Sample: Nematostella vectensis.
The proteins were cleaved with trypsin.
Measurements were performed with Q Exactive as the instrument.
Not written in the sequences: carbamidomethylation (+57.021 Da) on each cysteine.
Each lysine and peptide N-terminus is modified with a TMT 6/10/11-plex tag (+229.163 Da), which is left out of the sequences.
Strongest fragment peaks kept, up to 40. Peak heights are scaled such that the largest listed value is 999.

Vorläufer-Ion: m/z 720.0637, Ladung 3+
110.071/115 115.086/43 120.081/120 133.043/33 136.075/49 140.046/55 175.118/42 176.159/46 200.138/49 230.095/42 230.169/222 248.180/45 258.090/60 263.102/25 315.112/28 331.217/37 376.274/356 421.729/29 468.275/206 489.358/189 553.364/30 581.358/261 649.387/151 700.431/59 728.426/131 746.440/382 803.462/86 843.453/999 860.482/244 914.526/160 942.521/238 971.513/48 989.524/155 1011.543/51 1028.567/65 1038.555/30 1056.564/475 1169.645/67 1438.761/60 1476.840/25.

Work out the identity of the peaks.
- 376.27: y1
- 489.36: y2
- 649.39: y3
- 746.44: y4
- 803.46: y5
- 860.48: y6
- 989.52: y7
- 331.22: b1
- 468.28: b2
- 581.36: b3
- 728.43: b4
- 843.45: b5
- 942.52: b6
- 1056.56: b7
- 1169.65: b8
- 971.51: y7-H2O
- 1038.56: b7-H2O
- 553.36: a3
- 700.43: a4
- 914.53: a6
- 1028.57: a7
- 230.10: internal-PC-CO
- 258.09: internal-PC
- 263.10: internal-FD
- 315.11: internal-GPC
- 110.07: immonium H
- 120.08: immonium F
- 133.04: immonium C(cam)
- 230.17: whole tag

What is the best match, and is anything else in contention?
THLFDVNIEGGPCLK, 99%

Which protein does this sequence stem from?
CN hydrolase domain-containing protein (NEMVEDRAFT_v1g199437, A7RMU0), residues 120 to 134.